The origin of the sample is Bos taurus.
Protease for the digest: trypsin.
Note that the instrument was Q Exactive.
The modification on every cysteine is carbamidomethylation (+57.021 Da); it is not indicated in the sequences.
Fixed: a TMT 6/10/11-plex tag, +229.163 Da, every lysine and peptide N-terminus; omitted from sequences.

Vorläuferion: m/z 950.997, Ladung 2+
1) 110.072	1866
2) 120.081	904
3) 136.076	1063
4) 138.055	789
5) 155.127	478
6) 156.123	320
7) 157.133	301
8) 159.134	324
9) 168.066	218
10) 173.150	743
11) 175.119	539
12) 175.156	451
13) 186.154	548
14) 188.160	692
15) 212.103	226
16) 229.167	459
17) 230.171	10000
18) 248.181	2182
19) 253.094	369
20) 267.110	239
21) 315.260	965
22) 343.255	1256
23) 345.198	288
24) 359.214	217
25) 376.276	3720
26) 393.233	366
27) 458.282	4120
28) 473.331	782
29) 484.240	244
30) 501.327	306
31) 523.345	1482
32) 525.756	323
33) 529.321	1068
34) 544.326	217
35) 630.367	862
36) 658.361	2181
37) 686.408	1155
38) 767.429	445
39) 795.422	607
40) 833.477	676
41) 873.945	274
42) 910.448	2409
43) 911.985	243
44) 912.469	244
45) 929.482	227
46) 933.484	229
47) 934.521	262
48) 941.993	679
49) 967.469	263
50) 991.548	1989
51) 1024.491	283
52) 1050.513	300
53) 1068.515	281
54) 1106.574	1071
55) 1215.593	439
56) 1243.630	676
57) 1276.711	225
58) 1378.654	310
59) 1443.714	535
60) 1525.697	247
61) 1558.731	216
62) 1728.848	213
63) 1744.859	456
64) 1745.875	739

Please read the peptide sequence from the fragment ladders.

A neutral mass of 1899.979 Da follows from the precursor at m/z 950.997 with charge 2+.

y ladder as read from the C-terminus, with water plus a proton (19.018) as the base:
y1 376.276: +357.258 = K(+229.16)
y2 523.345: +147.069 = F
y3 686.408: +163.063 = Y
y4 833.477: +147.069 = F
y5 934.521: +101.044 = T
y6 991.548: +57.027 = G
y7 1106.574: +115.026 = D
y8 1243.630: +137.056 = H
y10 1443.714: +200.084 = a gap consistent with A + E
y11 1558.731: +115.017 = possibly D
MH+ exceeds the last y ion by 342.26, corresponding to L/I with the terminal +229.16

b ions: N-terminus first, starting mass one proton (1.007):
b1 343.255: +342.248 = L/I with the terminal +229.16
b2 458.282: +115.027 = possibly D
b3 529.321: +71.039 = A
b4 658.361: +129.040 = E
b5 795.422: +137.061 = H
b6 910.448: +115.026 = D
b7 967.469: +57.021 = G
b8 1068.515: +101.046 = T
b9 1215.593: +147.078 = F
b10 1378.654: +163.061 = Y
Mass difference, last b ion to MH+ minus H2O: 504.32 = a gap consistent with F + K(+229.16)

The steps fix L<115.027>AEHDGTFYFK, where a mass stands for residues that they leave open. I and L are not distinguished.

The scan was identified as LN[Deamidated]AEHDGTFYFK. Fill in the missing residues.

115.027: N[Deamidated], 115.027 by calculation
Peptide mass: 1899.977 Da (calculated).

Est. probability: 99%
Interpreted peaks:
| m/z | ion |
|---|---|
| 110.072 | immonium H |
| 120.081 | immonium F |
| 136.076 | immonium Y |
| 230.171 | intact tag |
| 253.094 | int. HD |
| 267.110 | int. EH |
| 315.260 | a1 |
| 343.255 | b1 |
| 376.276 | y1 |
| 458.282 | b2 |
| 484.240 | b7^2 |
| 501.327 | a3 |
| 523.345 | y2 |
| 525.756 | b8-H2O^2 |
| 529.321 | b3 |
| 630.367 | a4 |
| 658.361 | b4 |
| 686.408 | y3 |
| 767.429 | a5 |
| 795.422 | b5 |
| 833.477 | y4 |
| 910.448 | b6 |
| 934.521 | y5 |
| 941.993 | prec-H2O^2 |
| 967.469 | b7 |
| 991.548 | y6 |
| 1050.513 | b8-H2O |
| 1068.515 | b8 |
| 1106.574 | y7 |
| 1215.593 | b9 |
| 1243.630 | y8 |
| 1378.654 | b10 |
| 1443.714 | y10 |
| 1558.731 | y11 |